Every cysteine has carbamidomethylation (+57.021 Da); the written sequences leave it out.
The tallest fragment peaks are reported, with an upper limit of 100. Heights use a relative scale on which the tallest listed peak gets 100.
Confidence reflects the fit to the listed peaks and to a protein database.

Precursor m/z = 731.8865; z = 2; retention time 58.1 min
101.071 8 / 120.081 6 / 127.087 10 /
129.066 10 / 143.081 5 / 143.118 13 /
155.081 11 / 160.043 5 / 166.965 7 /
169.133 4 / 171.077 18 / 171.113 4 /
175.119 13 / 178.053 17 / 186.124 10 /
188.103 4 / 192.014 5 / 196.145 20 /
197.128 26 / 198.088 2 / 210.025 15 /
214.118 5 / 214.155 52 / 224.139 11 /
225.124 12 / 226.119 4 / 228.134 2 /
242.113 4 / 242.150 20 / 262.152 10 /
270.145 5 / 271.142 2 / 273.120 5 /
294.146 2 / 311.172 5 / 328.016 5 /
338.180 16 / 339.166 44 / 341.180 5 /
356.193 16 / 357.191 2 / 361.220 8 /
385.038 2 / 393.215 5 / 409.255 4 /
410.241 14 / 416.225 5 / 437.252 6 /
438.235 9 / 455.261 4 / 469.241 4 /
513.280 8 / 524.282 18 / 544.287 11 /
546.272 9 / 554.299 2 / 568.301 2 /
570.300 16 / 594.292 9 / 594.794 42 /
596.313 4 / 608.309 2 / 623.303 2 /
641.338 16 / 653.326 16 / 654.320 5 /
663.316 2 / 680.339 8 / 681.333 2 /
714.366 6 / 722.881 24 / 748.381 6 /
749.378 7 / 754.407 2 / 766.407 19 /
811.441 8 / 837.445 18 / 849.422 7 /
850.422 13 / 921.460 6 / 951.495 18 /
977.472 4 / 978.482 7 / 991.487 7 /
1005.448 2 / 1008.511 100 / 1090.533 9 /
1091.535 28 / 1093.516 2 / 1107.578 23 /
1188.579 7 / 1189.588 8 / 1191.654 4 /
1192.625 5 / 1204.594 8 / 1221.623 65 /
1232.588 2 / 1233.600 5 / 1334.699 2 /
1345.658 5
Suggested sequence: QINVGNALEYVSR
ID confidence: 99%
Molecular formula: C63H103N19O21; Error: +0.6 ppm; Cleavages seen: 12 of 12; Protein's organism: Homo sapiens; Residues whose order the peaks leave open: none
Assignments: y9 1008.511, y11 1221.623, a2 214.155, b3-NH3 339.166, prec-H2O++ 722.881, y10 1107.578, b2 242.150, y6 766.407, y4 524.282, y7 837.445, y8 951.495, y5 653.326, b3-H2O 338.180, b3 356.193, y1 175.119, b2-NH3 225.124, b2-H2O 224.139, internal NV-CO 186.124, y2 262.152, b4-NH3 438.235, a1 101.071, y3 361.220, b7-NH3 680.339, y11-NH3 1204.594, y6-NH3 749.378, y9-NH3 991.487, b4-H2O 437.252, internal NV 214.118, b4 455.261, y12 1334.699, internal NVG 271.142, internal IN 228.134, b6-H2O 608.309, y10++ 554.299

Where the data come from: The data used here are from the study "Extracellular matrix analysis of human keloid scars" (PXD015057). The analysed material came from Homo sapiens. Sample details: material: dermis (de-epithelialized skin); extract: 4 M guanidine hydrochloride (integral ECM fraction). Proteins were digested with trypsin. The instrument used was Q Exactive.